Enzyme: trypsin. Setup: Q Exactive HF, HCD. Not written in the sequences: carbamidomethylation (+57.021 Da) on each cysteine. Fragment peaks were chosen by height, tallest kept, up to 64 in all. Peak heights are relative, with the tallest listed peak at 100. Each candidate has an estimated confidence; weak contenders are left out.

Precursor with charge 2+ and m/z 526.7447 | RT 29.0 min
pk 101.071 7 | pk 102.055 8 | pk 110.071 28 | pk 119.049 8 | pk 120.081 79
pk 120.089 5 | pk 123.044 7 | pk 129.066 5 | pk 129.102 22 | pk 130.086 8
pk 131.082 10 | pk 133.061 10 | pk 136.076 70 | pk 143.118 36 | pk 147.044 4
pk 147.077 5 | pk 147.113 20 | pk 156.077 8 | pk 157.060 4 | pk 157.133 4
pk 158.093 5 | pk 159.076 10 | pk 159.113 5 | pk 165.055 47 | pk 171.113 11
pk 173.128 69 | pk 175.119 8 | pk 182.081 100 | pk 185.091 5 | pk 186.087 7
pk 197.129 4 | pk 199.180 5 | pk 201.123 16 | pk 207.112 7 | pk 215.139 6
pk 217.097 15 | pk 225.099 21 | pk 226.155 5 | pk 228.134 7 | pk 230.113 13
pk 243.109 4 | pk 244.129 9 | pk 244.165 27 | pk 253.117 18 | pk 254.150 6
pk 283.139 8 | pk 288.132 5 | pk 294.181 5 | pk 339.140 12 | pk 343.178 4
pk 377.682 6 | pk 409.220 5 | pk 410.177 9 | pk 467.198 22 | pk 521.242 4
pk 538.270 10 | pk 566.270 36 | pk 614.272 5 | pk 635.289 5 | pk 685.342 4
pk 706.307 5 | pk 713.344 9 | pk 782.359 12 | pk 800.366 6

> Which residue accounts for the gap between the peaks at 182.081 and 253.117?
A residue mass of 71.037, that of alanine (A), matches the observed gap of 71.036.

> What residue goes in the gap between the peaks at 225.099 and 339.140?
The match is asparagine (N): gap 114.041, residue mass 114.043.

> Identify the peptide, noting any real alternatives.
SHNAGVFSAY [confident, 99%]

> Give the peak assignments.
101.071 internal AG-CO | 110.071 imm(H) | 120.081 imm(F) | 129.066 internal AG | 131.082 internal SA-CO | 136.076 imm(Y) | 158.093 internal NA-CO | 159.076 internal SA | 182.081 y1 | 186.087 internal NA | 225.099 b2 | 228.134 internal AGV | 243.109 internal NAG | 253.117 y2 | 339.140 b3 | 410.177 b4 | 467.198 b5 | 538.270 a6 | 566.270 b6 | 782.359 b8-H2O | 800.366 b8

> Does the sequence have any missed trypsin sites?
Missed sites: 0.